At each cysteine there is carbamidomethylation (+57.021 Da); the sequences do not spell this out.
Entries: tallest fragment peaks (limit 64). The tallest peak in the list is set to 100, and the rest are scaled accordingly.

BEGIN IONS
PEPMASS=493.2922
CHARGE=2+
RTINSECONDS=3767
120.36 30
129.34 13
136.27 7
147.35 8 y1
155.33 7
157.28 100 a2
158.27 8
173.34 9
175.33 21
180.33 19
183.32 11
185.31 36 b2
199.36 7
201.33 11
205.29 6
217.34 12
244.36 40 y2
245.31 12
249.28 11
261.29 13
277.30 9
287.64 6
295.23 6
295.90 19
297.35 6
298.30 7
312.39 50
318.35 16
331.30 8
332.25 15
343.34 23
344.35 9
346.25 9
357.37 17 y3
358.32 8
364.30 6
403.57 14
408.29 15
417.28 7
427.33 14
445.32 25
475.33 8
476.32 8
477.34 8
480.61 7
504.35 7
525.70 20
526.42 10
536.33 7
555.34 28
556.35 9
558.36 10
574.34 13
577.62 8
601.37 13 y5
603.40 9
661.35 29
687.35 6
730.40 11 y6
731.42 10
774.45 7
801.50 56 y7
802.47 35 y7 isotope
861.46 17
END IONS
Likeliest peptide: AIAEMILPK [99%]
Modified residues: none; Molecular formula: C45H80N10O12S; Bonds covered: 6 of 8; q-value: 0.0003; Neutral mass: 984.570 Da

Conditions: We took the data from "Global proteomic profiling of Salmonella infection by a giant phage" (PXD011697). Sample source (organism): Salmonella phage SPN3US. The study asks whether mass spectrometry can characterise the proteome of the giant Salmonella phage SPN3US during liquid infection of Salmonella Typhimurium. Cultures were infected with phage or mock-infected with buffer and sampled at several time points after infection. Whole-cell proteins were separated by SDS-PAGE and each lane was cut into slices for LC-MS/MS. Experimental condition: material: cells; medium: M9CA medium with glucose. Digestion of the proteins employed trypsin. Acquired on Orbitrap Fusion Lumos. Low-resolution MS/MS; allow 0.5 m/z on fragment masses.